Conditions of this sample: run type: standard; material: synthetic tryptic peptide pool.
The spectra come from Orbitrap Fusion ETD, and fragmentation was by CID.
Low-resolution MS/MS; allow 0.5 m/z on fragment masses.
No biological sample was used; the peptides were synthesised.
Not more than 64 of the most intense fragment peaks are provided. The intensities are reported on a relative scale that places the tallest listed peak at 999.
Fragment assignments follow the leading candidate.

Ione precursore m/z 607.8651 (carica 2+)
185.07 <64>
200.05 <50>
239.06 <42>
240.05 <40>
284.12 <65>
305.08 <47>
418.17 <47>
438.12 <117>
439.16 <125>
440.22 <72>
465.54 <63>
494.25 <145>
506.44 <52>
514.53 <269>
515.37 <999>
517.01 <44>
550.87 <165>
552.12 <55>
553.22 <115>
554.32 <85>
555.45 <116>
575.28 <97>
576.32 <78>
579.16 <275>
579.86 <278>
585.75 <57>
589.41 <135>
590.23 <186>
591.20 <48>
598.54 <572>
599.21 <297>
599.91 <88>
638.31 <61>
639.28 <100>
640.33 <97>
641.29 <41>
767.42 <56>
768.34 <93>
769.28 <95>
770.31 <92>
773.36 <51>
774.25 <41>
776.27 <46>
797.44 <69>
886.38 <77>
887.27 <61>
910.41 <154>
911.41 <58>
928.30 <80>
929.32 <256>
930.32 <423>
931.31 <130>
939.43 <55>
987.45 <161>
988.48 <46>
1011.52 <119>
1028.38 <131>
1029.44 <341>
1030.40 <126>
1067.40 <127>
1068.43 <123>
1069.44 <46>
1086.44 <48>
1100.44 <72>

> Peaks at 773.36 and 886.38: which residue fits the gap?
For a gap of 113.02, the match is leucine or isoleucine (L/I), with residue mass 113.08.

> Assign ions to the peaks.
ion	m/z
y3 +TGK	305.08
y4 +L	418.17
y8	773.36
y9 +I	886.38
y10 +T	987.45
y10++	494.25
y11++ +L	550.87
b8	797.44
b9 +L	910.41
b10 +T	1011.52
a2	200.05
prec-H2O++	598.54
b9 13C	911.41
y10 13C	988.48

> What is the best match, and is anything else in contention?
NLTIRAGALTGK 99%

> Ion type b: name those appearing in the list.
b8, b9 and b10.

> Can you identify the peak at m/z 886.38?
m/z 886.38 is assigned as y9, that is, the last 9 residues (IRAGALTGK), charge 1+.